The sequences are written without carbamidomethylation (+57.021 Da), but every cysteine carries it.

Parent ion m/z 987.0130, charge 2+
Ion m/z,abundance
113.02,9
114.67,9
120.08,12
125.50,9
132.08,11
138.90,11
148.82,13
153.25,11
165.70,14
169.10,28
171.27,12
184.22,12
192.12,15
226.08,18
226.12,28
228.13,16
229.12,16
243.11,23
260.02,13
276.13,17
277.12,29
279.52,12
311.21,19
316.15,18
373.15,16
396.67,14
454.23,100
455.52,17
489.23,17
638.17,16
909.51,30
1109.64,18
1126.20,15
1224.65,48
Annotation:
- b5, 454.23
- b12, 1224.65
- b9, 909.51
- y2-NH3, 277.12
- b2, 169.10
- b3, 226.12
- int(NQ), 243.11
- int(LSD), 316.15
- y2-H2O, 276.13
- int(LD), 229.12
- F immonium, 120.08
Rank 1: [Delta:H(2)C(2)]-AAGLDIKDVLSDIVENQF
Confidence: tentative, 40%
Competing matches: none in contention
Measured neutral mass: 1972.011 Da

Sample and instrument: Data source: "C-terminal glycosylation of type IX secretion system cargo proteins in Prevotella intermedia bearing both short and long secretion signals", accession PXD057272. organism=Prevotella intermedia ATCC 25611 = DSM 20706. The protease used was trypsin. Source instrument: Orbitrap Fusion Lumos.